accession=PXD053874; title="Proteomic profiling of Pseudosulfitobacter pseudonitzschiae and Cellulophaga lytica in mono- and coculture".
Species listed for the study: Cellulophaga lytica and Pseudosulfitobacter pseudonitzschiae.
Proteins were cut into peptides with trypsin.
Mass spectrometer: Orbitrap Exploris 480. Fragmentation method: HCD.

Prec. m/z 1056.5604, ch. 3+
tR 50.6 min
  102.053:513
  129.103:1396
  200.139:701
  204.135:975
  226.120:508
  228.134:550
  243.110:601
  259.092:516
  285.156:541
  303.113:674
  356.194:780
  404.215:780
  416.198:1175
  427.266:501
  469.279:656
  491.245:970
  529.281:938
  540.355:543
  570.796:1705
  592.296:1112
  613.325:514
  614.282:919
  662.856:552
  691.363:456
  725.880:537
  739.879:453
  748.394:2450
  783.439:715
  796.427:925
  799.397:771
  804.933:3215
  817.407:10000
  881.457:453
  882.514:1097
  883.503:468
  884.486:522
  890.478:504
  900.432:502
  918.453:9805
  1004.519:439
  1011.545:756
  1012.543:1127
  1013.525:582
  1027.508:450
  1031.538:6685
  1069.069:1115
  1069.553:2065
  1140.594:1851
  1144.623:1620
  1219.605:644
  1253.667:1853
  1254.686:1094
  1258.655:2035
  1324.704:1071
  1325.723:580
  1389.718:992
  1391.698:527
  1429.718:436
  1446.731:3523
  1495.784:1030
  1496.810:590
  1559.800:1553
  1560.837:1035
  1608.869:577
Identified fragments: y2 +GK at 204.14 | y4 +AE at 404.22 | y5 +S at 491.25 | y6 +T at 592.30 | y8 +PQ at 817.41 | y9 +T at 918.45 | y10 +I at 1031.54 | y11 +L at 1144.62 | y12 +N at 1258.66 | y13 +M at 1389.72 | y14 +G at 1446.73 | y15 +I at 1559.80 | b4 at 427.27 | b5 +L at 540.36 | b7 +NE at 783.44 | b8 +V at 882.51 | b9 +E at 1011.55 | b10 +E at 1140.59 | b10++ at 570.80 | b11 +I at 1253.67 | b12 +A at 1324.70 | b12++ at 662.86 | b13++ +G at 691.36 | b14 +N at 1495.78 | b14++ at 748.39 | b15 +I at 1608.87 | b15++ at 804.93 | b19++ at 1012.54 | b20++ +L at 1069.07 | y1-H2O at 129.10 | y8-H2O at 799.40 | y9-H2O at 900.43 | y10-H2O at 1013.53 | y14-NH3 at 1429.72 | b14-NH3++ at 739.88 | b15-NH3++ at 796.43 | b17-NH3++ at 881.46 | internal-AK at 200.14 | internal-PQ at 226.12 | internal-NL at 228.13 | internal-AGN at 243.11 | internal-EE at 259.09 | internal-GNI at 285.16 | internal-GMN at 303.11 | internal-IAGN at 356.19 | internal-IGMN at 416.20 | internal-PQTSAE at 614.28
Assignment: LAKNLNEVEEIAGNIIGMNLITPQTSAEGK - 0.99
Mods: none; Mass error: +1.6 ppm; Cleavages seen: 22 of 29; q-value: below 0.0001; Protein: Succinate--CoA ligase [ADP-forming] subunit beta (sucC, F0RFX9); Protein positions: 66-95; Species: Cellulophaga lytica; Stretches of unproven order: L1-N4, N6-E7, P23-Q24, A27-E28, G29-K30